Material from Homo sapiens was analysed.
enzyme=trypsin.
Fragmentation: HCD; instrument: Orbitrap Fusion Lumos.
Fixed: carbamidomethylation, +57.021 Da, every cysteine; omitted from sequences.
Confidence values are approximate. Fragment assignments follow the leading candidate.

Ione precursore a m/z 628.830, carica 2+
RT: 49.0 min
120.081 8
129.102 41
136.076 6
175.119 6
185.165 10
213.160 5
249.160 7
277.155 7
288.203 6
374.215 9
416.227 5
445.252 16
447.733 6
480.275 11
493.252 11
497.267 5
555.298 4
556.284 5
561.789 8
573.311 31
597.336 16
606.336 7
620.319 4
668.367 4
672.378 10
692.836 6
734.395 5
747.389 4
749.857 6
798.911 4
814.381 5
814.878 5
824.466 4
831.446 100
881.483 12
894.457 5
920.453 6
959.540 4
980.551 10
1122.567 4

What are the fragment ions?
175.119,y1+ +R
493.252,y4+ +GFN
606.336,y5+ +L
734.395,y6+ +Q
831.446,y7+ +P
416.227,y7++
959.540,y8+ +K
480.275,y8++
573.311,y9++ +W
747.389,b6-NH3+
620.319,parent-NH3++
120.081,imm. F

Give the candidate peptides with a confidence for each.
- [Gln->pyro-Glu]-QWKPQLGFNR	almost certain

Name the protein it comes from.
5'-3' exoribonuclease 2 (XRN2, Q9H0D6), residues 794 to 803.